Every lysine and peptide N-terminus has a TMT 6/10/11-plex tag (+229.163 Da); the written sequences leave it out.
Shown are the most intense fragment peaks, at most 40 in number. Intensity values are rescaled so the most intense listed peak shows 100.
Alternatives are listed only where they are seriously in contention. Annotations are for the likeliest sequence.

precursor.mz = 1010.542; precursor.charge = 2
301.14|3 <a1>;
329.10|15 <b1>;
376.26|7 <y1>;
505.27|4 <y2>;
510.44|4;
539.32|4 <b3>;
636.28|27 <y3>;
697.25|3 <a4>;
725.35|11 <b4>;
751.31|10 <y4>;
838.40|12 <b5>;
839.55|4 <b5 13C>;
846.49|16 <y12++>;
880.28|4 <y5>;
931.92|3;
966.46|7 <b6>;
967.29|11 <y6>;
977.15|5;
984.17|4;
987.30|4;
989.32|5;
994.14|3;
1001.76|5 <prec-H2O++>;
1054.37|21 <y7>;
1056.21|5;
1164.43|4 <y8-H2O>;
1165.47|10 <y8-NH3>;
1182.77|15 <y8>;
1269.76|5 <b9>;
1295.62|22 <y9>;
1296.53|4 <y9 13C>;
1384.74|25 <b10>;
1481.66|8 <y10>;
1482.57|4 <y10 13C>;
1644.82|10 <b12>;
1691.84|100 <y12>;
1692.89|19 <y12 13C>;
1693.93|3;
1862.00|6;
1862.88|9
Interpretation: VPLWLQSSEDMEK
Confidence: very high, 99%
Not ruled out: n/a
PTMs: only the fixed ones
Matched intensity: 89%
Bond coverage: 11 of 12
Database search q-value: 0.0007
Species: Homo sapiens

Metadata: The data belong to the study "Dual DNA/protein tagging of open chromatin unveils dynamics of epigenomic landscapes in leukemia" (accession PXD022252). Biological source: Homo sapiens. Proteins were digested with trypsin. Instrument and fragmentation method: LTQ Orbitrap, CID. Fragment masses are of low resolution, good to about 0.5 m/z.